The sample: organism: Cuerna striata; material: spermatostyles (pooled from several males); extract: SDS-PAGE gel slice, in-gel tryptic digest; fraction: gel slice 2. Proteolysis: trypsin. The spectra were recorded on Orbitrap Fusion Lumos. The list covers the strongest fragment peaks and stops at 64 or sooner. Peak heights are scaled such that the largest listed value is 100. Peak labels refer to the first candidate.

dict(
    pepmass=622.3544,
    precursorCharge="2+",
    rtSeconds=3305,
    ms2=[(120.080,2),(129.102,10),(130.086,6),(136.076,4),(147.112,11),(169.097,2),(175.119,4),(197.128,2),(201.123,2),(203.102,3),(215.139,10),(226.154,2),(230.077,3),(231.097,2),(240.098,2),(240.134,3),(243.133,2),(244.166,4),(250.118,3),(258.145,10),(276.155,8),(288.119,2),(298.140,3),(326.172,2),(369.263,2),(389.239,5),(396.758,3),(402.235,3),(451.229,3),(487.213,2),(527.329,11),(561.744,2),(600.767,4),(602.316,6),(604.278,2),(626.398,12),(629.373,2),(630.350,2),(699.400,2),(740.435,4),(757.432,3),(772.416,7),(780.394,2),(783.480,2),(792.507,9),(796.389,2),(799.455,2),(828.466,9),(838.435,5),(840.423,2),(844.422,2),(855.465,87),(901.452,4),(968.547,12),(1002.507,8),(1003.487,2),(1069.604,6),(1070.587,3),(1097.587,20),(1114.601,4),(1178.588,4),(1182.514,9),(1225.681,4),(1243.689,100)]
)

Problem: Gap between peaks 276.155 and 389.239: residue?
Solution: For a gap of 113.084, the match is leucine or isoleucine (L/I), with residue mass 113.084.

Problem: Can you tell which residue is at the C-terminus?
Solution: The residue is lysine (K).

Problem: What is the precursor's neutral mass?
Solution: Applying (m/z − 1.00728) × 2 yields 1242.694 Da.

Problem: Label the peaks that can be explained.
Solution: y1 +K (147.112), y2 +E (276.155), y3 +I (389.239), b3 +RLV (369.263), b5 +SA (527.329), b6 +V (626.398), b7 +N (740.435), b8 +D (855.465), b9 +I (968.547), b10 +E (1097.587), y1-H2O (129.102), y1-NH3 (130.086), y2-H2O (258.145), b8-NH3 (838.435), a10 (1069.604), internal-ND (230.077)

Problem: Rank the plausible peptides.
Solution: RLVSAVNDIEK - 0.99
Probably co-isolated: EITEGIAESAPK (2+, m/z 622.82): b2 (243.133), y2 (244.166), y4 (402.235), y6 (602.316), y8 (772.416), y10 (1002.507)